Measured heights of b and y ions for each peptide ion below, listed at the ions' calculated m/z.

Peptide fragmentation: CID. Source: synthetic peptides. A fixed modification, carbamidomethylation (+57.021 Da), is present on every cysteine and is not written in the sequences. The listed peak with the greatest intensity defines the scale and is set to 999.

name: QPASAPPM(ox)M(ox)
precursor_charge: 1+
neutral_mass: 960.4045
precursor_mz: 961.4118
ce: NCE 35
mz: [410.141,507.194,578.231,665.263,736.300,833.353]
intensity: [20,999,70,30,30,10]
label: ["y(3)","y(4)","y(5)","y(6)","y(7)","y(8)"]

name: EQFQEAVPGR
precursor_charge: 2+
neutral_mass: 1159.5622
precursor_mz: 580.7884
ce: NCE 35
mz: [175.119,258.108,329.193,405.177,428.262,452.238,499.299,516.267,628.341,662.278,733.315,756.400,832.384,903.468]
intensity: [20,20,999,20,140,30,100,10,80,20,40,30,360,60]
label: ["y(1)","b(2)","y(3)","b(3)","y(4)","y(8)++","y(5)","y(9)++","y(6)","b(5)","b(6)","y(7)","b(7)","y(8)"]

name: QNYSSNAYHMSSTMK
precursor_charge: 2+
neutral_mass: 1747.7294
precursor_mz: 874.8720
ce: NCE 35
mz: [466.233,553.265,672.290,684.305,685.775,753.821,801.819,810.843,821.364,984.428,1055.465,1065.438,1169.508,1196.479,1256.540,1343.572,1506.635]
intensity: [91,272,91,454,182,272,182,999,545,363,272,91,182,91,182,272,182]
label: ["y(4)","y(5)","y(12)++","y(6)","b(12)++","y(13)++","b(14)++","y(14)++","y(7)","y(8)","y(9)","b(9)","y(10)","b(10)","y(11)","y(12)","y(13)"]

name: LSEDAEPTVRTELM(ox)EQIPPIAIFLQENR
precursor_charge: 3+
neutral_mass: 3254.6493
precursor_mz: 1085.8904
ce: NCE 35
mz: [445.193,546.263,600.840,645.273,649.367,659.347,705.909,721.362,794.880,806.416,834.459,843.373,859.401,919.500,923.430,942.441,964.519,979.972,990.537,1029.040,1077.025,1098.543,1103.621,1133.567,1157.615,1169.086,1199.590,1200.674,1207.149,1225.628,1257.673,1297.726,1299.162,1306.199,1328.633,1355.704,1370.721,1406.239,1410.810,1419.733,1441.717,1463.753,1484.255,1528.274,1541.276,1588.752,1958.938]
intensity: [10,21,21,41,741,31,31,10,31,103,21,31,51,103,360,31,31,814,175,72,31,21,31,51,31,62,21,72,10,72,21,999,474,41,41,31,31,31,62,21,31,21,21,21,41,21,103]
label: ["b(4)","y(4)","y(10)++","b(6)","y(11)++","y(5)","y(12)++","b(13)++","b(14)++","y(6)","y(14)++","b(8)","b(15)++","y(7)","b(16)++","b(9)","y(16)++","b(17)++","y(8)","y(17)++","b(19)++","b(10)","y(9)","b(20)++","y(19)++","b(21)++","b(11)","y(10)","y(20)++","b(22)++","y(21)++","y(11)","b(23)++","y(22)++","b(12)","b(24)++","y(23)++","y(24)++","y(12)","b(25)++","b(13)","y(25)++","b(26)++","y(26)++","b(27)++","b(14)","b(17)"]